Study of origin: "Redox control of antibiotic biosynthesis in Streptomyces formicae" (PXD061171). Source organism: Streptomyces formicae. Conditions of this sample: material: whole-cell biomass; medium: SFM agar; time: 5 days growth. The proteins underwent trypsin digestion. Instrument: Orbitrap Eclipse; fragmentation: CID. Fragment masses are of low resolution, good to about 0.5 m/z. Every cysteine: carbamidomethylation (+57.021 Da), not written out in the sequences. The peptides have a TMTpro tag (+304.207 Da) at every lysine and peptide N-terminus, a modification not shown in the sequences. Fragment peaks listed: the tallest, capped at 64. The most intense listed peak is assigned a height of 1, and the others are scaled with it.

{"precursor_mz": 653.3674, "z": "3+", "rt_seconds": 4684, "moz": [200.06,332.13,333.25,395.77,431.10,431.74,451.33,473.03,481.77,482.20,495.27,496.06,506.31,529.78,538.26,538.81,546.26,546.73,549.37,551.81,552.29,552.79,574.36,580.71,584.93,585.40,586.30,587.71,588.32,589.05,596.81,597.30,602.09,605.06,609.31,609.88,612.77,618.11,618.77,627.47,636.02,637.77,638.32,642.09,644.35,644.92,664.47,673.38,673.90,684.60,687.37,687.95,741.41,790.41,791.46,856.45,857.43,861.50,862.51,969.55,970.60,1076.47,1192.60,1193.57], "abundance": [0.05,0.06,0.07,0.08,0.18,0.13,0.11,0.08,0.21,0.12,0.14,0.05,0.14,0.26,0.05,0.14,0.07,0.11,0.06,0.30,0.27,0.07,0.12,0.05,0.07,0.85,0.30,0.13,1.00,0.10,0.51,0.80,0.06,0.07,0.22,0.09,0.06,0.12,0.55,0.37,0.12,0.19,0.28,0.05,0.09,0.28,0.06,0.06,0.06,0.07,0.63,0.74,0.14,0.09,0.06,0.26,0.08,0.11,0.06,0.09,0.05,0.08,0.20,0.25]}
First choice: VSVAEAQLDGVPAELR, 0.90
Formula: C79[13C]7H145N21[15N]2O28
Monoisotopic mass: 1957.0805 Da
Error: -0.1 ppm
Intensity explained: 30%
Bond coverage: 7 of 15
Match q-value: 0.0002
Taxon: Streptomyces formicae
Neutral mass: 1957.080 Da
Order not fixed by the main ion series: V1-E5, P12-R16
Marked peaks: 585.40 y_5 | 741.41 y_7 | 856.45 y_8 | 969.55 y_9 | 549.37 y_10++ | 584.93 y_11++ | 790.41 b_5 | 861.50 b_6 | 551.81 b_8++ | 609.31 b_9++ | 638.32 b_10++ | 687.37 b_11++ | 586.30 y_5 isotope | 791.46 b_5 isotope | 857.43 y_8 isotope | 862.51 b_6 isotope | 970.60 y_9 isotope